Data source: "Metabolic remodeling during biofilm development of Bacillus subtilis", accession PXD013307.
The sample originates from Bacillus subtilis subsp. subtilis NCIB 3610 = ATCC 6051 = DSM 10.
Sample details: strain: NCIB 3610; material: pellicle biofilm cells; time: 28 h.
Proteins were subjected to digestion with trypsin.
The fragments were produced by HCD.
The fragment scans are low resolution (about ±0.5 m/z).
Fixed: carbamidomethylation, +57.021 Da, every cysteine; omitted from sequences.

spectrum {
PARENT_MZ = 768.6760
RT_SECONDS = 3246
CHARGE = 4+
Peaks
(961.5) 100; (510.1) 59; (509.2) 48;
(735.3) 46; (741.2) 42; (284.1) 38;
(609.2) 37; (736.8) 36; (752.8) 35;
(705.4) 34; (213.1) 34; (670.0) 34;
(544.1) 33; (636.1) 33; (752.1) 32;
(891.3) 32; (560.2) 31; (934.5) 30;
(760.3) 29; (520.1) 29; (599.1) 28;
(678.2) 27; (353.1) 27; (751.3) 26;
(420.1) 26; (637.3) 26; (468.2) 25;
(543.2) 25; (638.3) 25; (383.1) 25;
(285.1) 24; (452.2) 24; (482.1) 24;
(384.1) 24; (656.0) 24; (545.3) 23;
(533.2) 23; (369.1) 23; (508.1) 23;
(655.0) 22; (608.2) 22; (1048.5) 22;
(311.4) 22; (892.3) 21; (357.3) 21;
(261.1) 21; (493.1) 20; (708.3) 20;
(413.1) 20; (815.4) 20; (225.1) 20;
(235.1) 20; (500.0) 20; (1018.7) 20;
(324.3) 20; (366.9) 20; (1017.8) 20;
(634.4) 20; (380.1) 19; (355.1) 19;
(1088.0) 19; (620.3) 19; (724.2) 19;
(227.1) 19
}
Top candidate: IRVPLGVVGM(ox)IYEARPNVTVDAATLCLK 0.90
Theoretical neutral mass: 3070.6671 Da | Intensity explained: 17% | Cleavages seen: 9 of 27 | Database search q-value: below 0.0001 | Protein match: Gamma-glutamyl phosphate reductase (proA, P39821) | Taxon: Bacillus subtilis | Neutral mass: 3070.675 Da
Annotation:
b7 735.3
y6 705.4
b6 636.1
y8 891.3
y6++ 353.1
y3 420.1
y4 533.2
b3 369.1
y8 M+1 892.3
y18++ 1017.8
y5 634.4